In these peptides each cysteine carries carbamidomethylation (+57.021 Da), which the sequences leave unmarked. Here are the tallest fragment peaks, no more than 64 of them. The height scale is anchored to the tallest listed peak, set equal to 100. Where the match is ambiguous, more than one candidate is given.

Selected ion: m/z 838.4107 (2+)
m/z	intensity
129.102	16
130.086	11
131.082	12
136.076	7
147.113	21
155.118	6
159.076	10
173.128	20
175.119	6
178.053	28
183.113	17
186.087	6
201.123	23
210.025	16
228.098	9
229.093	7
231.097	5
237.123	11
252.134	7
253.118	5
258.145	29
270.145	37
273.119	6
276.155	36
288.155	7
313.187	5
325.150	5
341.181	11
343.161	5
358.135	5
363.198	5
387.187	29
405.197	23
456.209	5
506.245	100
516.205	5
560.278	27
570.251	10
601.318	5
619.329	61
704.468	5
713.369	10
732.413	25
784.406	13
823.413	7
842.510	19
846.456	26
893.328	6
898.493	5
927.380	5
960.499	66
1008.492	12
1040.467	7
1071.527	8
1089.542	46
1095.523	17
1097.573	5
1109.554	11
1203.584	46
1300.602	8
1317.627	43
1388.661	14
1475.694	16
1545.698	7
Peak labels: y1 147.113, y2 276.155, y3 405.197, y4 506.245, y5 619.329, y6 732.413, y7 846.456, y8 960.499, y9 1089.542, y10 1203.584, y11 1317.627, y12 1388.661, y13 1475.694, b2 201.123, b3 288.155, y1-H2O 129.102, y1-NH3 130.086, y2-H2O 258.145, y3-H2O 387.187, y5-H2O 601.318, y9-H2O 1071.527, y11-NH3 1300.602, y14-NH3 1545.698, b2-H2O 183.113, b3-H2O 270.145, b4-H2O 341.181, b5-NH3 456.209, b6-NH3 570.251, b9-NH3 927.380, b10-NH3 1040.467, a2 173.128, internal-SA-CO 131.082, internal-SA 159.076, internal-AN 186.087, internal-NN 229.093, internal-TE 231.097, internal-SAN 273.119, internal-NNE 358.135
ID: ISSANNENNLLTEEK
Match confidence: 99%
Molecular formula: C68H114N20O29; Calculated mass: 1674.8061 Da; Precursor mass error: +0.5 ppm; Backbone bonds with an ion: 13 of 14; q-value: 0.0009; Termini: one end was not made by the enzyme; Residues the ladder does not order: I1-S2

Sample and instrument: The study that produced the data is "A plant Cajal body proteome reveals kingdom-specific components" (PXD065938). Sample origin: Nicotiana benthamiana. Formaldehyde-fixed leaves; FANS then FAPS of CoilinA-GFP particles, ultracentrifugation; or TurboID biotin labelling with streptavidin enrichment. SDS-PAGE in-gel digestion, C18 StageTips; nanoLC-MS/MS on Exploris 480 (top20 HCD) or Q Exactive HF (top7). The sample: material: leaf; extract: streptavidin-enriched biotinylated proteins; treatment: biotin labelling; method: Q Exactive HF, top7; pooled peak list. The enzyme used for digestion was trypsin. Charge deconvolution was applied to those fragments whose charge was readable.